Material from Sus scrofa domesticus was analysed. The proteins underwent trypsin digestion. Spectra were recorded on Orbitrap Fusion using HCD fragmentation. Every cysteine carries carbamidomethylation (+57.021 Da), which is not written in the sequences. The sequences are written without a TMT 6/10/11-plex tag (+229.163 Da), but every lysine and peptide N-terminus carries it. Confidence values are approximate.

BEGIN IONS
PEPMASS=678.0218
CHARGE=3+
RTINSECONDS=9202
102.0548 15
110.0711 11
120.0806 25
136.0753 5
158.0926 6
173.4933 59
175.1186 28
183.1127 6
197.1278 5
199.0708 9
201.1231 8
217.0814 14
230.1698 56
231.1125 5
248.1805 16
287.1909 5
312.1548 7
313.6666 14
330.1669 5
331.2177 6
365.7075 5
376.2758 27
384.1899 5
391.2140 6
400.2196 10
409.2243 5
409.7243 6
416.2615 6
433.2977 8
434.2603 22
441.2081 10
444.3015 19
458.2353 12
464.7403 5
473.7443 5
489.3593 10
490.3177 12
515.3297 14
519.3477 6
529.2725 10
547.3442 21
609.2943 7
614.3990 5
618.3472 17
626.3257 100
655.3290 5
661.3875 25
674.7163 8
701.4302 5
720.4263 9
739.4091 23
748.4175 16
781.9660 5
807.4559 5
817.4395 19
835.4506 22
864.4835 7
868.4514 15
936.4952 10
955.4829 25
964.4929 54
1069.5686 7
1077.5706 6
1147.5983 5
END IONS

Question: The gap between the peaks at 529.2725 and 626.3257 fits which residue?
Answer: The gap is 97.0532, which matches proline (P), residue mass 97.0528.

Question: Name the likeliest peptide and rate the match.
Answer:
1. GFLNSSELSELPAGPER, 99%

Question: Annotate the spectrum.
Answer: 102.0548 is imm E, 120.0806 is imm F, 158.0926 is y1-NH3, 175.1186 is y1, 183.1127 is int LS-H2O, 199.0708 is int SE-H2O, 201.1231 is int LS, 217.0814 is int SE, 230.1698 is tag ion, 287.1909 is b1, 312.1548 is int SEL-H2O, 313.6666 is y6++, 330.1669 is int SEL, 384.1899 is y3-NH3, 434.2603 is b2, 441.2081 is y4-NH3, 458.2353 is y4, 519.3477 is a3, 529.2725 is y5, 547.3442 is b3, 609.2943 is y6-NH3, 626.3257 is y6, 661.3875 is b4, 720.4263 is a5, 739.4091 is y7, 748.4175 is b5, 807.4559 is a6, 817.4395 is b6-H2O, 835.4506 is b6, 868.4514 is y8, 936.4952 is a7, 955.4829 is y9, 964.4929 is b7, 1077.5706 is b8